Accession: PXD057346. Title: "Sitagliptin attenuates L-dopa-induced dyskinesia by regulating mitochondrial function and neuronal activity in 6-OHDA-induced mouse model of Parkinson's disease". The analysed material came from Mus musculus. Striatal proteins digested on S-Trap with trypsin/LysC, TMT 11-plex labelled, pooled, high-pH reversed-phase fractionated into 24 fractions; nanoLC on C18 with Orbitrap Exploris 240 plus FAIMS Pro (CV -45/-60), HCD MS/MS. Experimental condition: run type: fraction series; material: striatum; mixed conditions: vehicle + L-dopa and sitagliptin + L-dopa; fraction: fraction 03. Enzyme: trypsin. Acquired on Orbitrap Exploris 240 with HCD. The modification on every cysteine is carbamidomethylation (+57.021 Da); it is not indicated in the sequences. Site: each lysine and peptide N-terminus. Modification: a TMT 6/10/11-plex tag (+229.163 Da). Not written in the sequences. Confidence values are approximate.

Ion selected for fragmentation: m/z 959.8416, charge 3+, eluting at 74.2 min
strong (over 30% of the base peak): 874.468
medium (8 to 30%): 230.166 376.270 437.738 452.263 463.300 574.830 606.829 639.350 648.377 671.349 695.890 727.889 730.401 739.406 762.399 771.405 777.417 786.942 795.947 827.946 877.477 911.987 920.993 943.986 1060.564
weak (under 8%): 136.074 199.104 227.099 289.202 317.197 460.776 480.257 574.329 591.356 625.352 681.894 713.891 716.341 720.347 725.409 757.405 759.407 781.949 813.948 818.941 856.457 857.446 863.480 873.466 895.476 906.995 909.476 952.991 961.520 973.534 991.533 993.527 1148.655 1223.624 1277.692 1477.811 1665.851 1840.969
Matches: {"SYM[+15.9949]KIDELSLYSVPEGQSK": "almost certain"}
Elemental formula: C120[13C]12H212N25[15N]3O40S
Bonds covered: 15 of 18
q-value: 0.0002
Fragment ions:
| m/z | ion |
|---|---|
| 874.468 | y6 |
| 648.377 | y4 |
| 771.405 | b9++ |
| 230.166 | cleaved tag |
| 463.300 | y2 |
| 452.263 | a2 |
| 606.829 | b6++ |
| 943.986 | b12-H2O++ |
| 1060.564 | y8 |
| 777.417 | y5 |
| 671.349 | b7++ |
| 727.889 | b8++ |
| 376.270 | y1 |
| 437.738 | y6++ |
| 827.946 | b10++ |
| 762.399 | b9-H2O++ |
| 818.941 | b10-H2O++ |
| 973.534 | y7 |
| 909.476 | b11++ |
| 1223.624 | y9 |
| 591.356 | y3 |
| 227.099 | PE internal |
| 952.991 | b12++ |
| 199.104 | PE-CO internal |
| 1148.655 | b6-CH4SO |
| 856.457 | y6-H2O |
| 574.329 | y3-NH3 |
| 317.197 | b1 |
| 136.074 | immonium Y |
| 857.446 | y6-NH3 |
| 1277.692 | b7-CH4SO |
| 993.527 | b13-H2O++ |
| 1477.811 | b9-CH4SO |
| 759.407 | y5-H2O |
| 1840.969 | b12-CH4SO |
| 289.202 | a1 |
| 1665.851 | y13 |
| 480.257 | b2 |